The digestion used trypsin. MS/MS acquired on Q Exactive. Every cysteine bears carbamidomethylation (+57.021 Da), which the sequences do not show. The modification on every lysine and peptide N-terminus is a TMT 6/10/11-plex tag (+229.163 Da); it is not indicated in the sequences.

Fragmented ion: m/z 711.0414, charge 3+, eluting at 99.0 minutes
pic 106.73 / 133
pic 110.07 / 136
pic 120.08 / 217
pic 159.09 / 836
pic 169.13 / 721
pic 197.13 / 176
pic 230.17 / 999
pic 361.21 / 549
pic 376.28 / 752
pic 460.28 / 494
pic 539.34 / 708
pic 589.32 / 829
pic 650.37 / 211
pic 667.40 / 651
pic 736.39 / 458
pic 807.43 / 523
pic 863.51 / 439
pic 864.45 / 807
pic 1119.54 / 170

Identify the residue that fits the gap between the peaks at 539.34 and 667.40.
The observed gap, 128.06, agrees with the residue mass of glutamine (Q), 128.06.

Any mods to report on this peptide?
No, there is none to report.

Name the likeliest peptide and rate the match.
1. MVEFAGWSMPVQYK 99%

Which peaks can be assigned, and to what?
120.08 imm(F)
159.09 imm(W)
169.13 internal PV-28
197.13 internal PV
230.17 intact tag
361.21 b1
376.28 y1
460.28 b2
539.34 y2
589.32 b3
650.37 y3-17
667.40 y3
736.39 b4
807.43 b5
863.51 y5
864.45 b6
1119.54 b8-18

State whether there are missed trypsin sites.
Zero missed sites.

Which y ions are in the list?
y1, y2, y3 and y5.

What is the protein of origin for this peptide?
Aminomethyltransferase (amt, Q5XJA4), residues 56 to 69.

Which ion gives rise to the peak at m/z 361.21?
m/z: 361.21 | Ion: b1 | Description: the first residue (M), charge 1+